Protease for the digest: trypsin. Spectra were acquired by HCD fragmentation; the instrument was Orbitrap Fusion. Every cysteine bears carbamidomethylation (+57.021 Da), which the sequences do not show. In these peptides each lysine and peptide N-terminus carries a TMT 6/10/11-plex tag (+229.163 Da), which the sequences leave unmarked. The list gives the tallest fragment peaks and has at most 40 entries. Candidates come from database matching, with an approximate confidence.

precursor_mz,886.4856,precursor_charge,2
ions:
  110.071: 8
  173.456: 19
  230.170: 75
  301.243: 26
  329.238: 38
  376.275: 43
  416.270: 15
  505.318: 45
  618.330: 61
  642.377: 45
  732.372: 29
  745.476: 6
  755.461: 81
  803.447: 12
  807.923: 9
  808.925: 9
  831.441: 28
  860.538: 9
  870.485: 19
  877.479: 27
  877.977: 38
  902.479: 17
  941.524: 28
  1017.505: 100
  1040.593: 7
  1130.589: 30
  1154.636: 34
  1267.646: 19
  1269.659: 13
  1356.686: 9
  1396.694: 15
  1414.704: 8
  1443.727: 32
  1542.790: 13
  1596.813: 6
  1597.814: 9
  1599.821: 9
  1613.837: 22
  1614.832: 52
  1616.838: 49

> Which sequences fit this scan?
  VSSDNVADLHEK [99%]

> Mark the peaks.
ion	m/z
immonium H	110.071
whole tag	230.170
a1	301.243
b1	329.238
y1	376.275
b2	416.270
y2	505.318
b4	618.330
y3	642.377
b5	732.372
y4	755.461
a6	803.447
b6	831.441
y5	870.485
p-H2O 2+	877.479
p-NH3 2+	877.977
b7	902.479
y6	941.524
b8	1017.505
y7	1040.593
b9	1130.589
y8	1154.636
b10	1267.646
y9	1269.659
y10	1356.686
b11	1396.694
y11	1443.727

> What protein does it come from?
Proteasome subunit beta type-5 (PSMB5, P28074), residues 246 to 257.